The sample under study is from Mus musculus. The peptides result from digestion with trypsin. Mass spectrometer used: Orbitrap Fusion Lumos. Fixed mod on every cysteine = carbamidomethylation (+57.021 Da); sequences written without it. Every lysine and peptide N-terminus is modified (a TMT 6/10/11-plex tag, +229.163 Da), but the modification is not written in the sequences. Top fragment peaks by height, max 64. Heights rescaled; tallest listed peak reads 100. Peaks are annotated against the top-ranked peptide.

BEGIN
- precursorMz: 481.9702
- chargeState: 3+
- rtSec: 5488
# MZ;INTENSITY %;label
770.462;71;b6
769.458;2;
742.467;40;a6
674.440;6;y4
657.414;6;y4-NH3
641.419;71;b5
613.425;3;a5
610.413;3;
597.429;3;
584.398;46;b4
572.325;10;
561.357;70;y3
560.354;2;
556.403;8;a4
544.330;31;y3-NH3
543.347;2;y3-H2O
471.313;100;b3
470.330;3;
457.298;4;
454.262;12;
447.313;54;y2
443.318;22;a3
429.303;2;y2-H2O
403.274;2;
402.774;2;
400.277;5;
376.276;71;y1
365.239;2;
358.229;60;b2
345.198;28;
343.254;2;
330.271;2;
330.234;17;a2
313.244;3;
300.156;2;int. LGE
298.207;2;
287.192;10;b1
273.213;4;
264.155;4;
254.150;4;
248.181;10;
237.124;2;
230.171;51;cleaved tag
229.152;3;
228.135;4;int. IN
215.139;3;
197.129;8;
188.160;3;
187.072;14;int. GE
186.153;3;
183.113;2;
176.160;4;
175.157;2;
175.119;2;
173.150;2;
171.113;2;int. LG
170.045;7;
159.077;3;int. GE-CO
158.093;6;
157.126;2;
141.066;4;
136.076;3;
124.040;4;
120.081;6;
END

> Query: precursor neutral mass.
1442.889 Da, where the mass equals 3 times (m/z − 1.00728).

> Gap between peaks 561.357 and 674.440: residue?
The gap is 113.083, which matches leucine or isoleucine (L/I), residue mass 113.084.

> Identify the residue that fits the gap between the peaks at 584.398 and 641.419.
Taking the difference yields 57.021, in agreement with glycine (G), residue mass 57.021.

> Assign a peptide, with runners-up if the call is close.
{"GALLGEINAK": "99%"}

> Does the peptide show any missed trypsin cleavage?
Missed sites: 0.